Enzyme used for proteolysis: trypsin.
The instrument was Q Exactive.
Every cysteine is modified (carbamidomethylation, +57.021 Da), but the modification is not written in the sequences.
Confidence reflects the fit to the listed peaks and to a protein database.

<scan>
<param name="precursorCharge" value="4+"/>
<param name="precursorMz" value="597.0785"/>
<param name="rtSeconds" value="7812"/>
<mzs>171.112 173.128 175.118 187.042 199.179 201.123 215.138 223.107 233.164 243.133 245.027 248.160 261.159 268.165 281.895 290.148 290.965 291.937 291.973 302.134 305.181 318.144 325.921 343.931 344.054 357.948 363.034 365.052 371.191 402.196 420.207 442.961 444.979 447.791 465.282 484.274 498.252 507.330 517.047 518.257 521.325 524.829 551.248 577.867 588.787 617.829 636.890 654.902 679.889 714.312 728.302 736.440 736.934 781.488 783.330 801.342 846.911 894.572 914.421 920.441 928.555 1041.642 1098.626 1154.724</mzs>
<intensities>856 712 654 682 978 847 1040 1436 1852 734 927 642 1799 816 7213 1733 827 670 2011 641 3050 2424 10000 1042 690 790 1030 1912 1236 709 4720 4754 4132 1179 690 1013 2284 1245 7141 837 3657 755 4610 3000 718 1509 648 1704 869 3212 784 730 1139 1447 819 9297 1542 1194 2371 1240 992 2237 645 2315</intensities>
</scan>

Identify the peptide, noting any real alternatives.
  LKGKSPGIIFIPGYLSYMN[Deamidated]GTK, 99%

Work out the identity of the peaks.
248.16 y2 | 268.17 PGI internal | 305.18 y3 | 318.14 PGY internal | 402.20 y4-H2O | 420.21 y4 | 447.79 b9^2 | 518.26 PGYLS internal | 521.33 b10^2 | 551.25 y5 | 577.87 b11^2 | 654.90 b13^2 | 714.31 y6 | 736.44 b14^2 | 781.49 b8 | 783.33 y7-H2O | 801.34 y7 | 894.57 b9 | 914.42 y8 | 1041.64 b10 | 1154.72 b11

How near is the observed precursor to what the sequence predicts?
Error in ppm: +1.5 (calculated m/z 597.0776).

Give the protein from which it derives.
Palmitoyl-protein thioesterase ABHD10, mitochondrial (ABHD10, Q9NUJ1, Homo sapiens), residues 71 to 92.

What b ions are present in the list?
b8, b9, b10, b11, b13 and b14.

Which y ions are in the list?
y2, y3, y4, y5, y6, y7 and y8.